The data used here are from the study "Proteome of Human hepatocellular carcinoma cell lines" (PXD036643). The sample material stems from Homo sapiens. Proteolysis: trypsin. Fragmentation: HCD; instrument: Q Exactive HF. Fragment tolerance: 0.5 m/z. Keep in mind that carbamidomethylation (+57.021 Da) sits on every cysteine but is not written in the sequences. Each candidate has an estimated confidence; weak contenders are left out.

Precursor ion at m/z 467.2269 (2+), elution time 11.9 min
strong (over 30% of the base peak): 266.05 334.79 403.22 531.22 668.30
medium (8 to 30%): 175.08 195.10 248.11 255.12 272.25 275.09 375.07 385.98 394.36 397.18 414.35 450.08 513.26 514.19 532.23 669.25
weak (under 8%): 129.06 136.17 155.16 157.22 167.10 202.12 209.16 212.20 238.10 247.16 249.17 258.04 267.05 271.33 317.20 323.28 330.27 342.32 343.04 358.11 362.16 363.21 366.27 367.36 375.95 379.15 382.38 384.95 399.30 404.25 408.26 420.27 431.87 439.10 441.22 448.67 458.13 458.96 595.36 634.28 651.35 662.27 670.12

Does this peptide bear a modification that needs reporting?
The answer is no.

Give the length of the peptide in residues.
Residues: 8.

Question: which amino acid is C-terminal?
Arginine, i.e. R.

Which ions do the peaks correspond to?
y1 175.08, y2 272.25, y3 403.22, y4 531.22, y5 668.30, y5++ 334.79, b2 129.06, b6 662.27, y2-NH3 255.12, b3-H2O 248.11, a3 238.10, a6 634.28, b5-H2O or y4-H2O 513.26, b5-NH3 or y4-NH3 514.19, y3 iso1 404.25, y4 iso1 532.23, y5 iso1 669.25

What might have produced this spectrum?
  AGHHQMPR | 99%

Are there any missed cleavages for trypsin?
None.

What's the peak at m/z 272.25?
The m/z 272.25 peak is y2, meaning the last 2 residues (PR), charge 1+.